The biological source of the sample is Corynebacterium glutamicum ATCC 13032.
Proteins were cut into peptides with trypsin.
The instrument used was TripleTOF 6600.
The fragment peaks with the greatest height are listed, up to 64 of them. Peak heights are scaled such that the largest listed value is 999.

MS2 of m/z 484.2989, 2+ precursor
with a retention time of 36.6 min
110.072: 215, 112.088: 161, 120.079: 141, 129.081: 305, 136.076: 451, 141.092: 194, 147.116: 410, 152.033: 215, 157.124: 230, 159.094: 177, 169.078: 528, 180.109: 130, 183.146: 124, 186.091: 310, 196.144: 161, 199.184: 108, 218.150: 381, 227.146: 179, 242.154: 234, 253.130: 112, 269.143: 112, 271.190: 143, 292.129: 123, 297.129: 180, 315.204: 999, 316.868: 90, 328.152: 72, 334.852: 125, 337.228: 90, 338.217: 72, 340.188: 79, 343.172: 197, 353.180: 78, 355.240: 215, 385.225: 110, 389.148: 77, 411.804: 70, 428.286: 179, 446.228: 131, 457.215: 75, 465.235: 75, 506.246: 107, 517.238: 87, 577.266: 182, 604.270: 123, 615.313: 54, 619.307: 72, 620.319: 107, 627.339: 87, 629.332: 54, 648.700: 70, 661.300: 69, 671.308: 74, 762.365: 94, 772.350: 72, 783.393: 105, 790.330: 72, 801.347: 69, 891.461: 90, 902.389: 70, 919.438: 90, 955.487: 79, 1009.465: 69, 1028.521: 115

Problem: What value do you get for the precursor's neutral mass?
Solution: That works out to 966.583 Da: (m/z − 1.00728) × 2.

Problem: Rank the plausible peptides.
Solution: GQQILIPAK (almost certain, 99%)

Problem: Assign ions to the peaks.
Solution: 147.116 y1, 186.091 b2, 218.150 y2, 271.190 y5++, 315.204 y3, 428.286 y4